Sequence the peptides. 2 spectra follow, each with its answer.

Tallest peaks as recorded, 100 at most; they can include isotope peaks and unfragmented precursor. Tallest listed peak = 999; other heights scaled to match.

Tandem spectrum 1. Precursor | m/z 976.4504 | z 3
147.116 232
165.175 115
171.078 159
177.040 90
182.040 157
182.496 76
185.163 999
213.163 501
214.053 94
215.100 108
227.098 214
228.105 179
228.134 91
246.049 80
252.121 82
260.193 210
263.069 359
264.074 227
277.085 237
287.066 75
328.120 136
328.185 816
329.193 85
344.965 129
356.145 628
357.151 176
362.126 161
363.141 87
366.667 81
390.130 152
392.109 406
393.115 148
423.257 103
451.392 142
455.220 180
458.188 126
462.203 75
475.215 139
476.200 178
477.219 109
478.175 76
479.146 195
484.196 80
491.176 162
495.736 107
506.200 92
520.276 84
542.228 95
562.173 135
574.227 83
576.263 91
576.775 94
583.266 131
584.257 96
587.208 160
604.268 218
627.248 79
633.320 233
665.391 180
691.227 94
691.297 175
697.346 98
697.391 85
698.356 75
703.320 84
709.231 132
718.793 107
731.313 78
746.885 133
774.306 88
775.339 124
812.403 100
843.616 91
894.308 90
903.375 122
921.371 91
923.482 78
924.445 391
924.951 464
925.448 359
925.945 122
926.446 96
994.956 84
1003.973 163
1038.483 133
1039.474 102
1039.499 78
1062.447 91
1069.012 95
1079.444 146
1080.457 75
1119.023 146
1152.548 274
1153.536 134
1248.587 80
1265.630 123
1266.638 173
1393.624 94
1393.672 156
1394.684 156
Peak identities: 260.193 = y2; 423.257 = y3; 665.391 = y5; 923.482 = y7; 1038.483 = y8; 1152.548 = y9; 576.775 = y9++; 1265.630 = y10; 633.320 = y10++; 1393.672 = y11; 697.346 = y11++; 746.885 = y12++; 924.445 = y15++; 213.163 = b2; 328.185 = b3; 475.215 = b4; 604.268 = b5; 691.297 = b6; 921.371 = b8; 1079.444 = b10; 520.276 = y4-NH3; 1248.587 = y10-NH3; 994.956 = y17-NH3++; 1153.536 = y20-NH3++; 903.375 = b8-H2O; 185.163 = a2; 576.263 = a5; 356.145 = PEE internal; 392.109 = DM[Oxidation]E internal; 491.176 = VDM[Oxidation]E internal; 583.266 = PEEVQ internal; 357.151 = PEE internal isotope; 393.115 = DM[Oxidation]E internal isotope; 924.951 = y15++ isotope; 925.448 = y15++ 2nd isotope; 925.945 = y15++ 3rd isotope; 1080.457 = b10 isotope; 1266.638 = y10 isotope; 1394.684 = y11 isotope
Best candidate: IVDM[Oxidation]ESTEGTPEEVQLNDEEKNYLK at M+1, confident
Mods: oxidation on M4 | Calculated mass: 2925.3437 Da

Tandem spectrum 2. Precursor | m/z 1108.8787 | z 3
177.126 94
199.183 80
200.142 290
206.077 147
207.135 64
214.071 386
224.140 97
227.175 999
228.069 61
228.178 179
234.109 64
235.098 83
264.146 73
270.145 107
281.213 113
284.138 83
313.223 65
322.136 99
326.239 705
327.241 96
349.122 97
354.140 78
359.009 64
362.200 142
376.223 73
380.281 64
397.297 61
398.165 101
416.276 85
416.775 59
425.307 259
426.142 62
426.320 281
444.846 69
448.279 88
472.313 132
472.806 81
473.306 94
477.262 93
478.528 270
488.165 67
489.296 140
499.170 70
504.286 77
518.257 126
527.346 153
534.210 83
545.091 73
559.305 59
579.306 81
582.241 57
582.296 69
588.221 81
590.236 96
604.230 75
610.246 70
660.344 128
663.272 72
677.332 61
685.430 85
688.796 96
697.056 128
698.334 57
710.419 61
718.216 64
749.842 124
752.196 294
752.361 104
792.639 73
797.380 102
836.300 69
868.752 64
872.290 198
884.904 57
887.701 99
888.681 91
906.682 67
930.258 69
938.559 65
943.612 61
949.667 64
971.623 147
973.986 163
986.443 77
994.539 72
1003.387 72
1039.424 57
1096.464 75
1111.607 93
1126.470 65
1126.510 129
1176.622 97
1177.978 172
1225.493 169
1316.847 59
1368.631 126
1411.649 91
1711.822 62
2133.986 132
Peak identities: 1126.510 = y11; 1411.649 = y14; 1368.631 = y24++; 227.175 = b2; 326.239 = b3; 425.307 = b4; 685.430 = b6; 518.257 = y5-CH4SO; 677.332 = y6-H2O; 199.183 = a2; 579.306 = QRFF internal; 228.178 = b2 isotope; 327.241 = b3 isotope
Best candidate: LLVVYPWTQRFFQSFGDLSSADAIM[Oxidation]SNSK at M+1, probable
Mods: oxidation on M25 | Calculated mass: 3322.6332 Da

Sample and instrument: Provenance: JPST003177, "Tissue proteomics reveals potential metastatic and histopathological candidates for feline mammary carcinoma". Enzyme used for proteolysis: trypsin.